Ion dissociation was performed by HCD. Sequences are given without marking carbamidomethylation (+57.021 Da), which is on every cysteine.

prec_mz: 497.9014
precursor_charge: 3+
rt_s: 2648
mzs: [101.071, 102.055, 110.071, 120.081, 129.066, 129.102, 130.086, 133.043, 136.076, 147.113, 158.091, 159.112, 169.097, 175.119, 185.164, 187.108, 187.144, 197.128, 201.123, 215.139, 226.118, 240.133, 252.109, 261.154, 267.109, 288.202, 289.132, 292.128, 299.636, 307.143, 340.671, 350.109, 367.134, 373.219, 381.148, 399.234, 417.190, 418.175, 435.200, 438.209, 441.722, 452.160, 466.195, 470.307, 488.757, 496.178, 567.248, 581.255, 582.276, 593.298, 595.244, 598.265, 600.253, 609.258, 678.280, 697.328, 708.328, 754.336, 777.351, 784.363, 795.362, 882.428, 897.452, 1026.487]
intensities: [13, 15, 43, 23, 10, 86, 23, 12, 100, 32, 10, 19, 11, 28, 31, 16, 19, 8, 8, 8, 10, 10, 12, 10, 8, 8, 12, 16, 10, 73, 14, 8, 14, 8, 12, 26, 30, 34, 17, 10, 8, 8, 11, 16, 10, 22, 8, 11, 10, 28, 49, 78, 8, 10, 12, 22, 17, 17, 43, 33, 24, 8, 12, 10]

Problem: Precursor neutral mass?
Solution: Subtract 1.00728 from the m/z and multiply the result by 3: 1490.682 Da.

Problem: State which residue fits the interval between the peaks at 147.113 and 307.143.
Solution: Measured gap 160.030 versus residue mass 160.031: a match to cysteine (C) with carbamidomethylation.

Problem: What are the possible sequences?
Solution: VDNHEISVYQCK (99%)

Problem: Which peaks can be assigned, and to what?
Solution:
y1+: 147.11
y2+: 307.14
y3+: 435.20
y4+: 598.27
y4++: 299.64
y5+: 697.33
y6+: 784.36
y7+: 897.45
y8+: 1026.49
y9++: 582.28
b5+: 595.24
b6+: 708.33
b7+: 795.36
y1-H2O+: 129.10
y1-NH3+: 130.09
y2-H2O+: 289.13
y3-H2O+: 417.19
y3-NH3+: 418.18
b7-H2O+: 777.35
a2+: 187.11
a5+: 567.25
IS internal: 201.12
NH internal: 252.11
HE internal: 267.11
YQ internal: 292.13
DNH internal: 367.13
NHE internal: 381.15
YQC internal: 452.16
DNHE internal: 496.18
Q immonium: 101.07
E immonium: 102.06
H immonium: 110.07
C(cam) immonium: 133.04
Y immonium: 136.08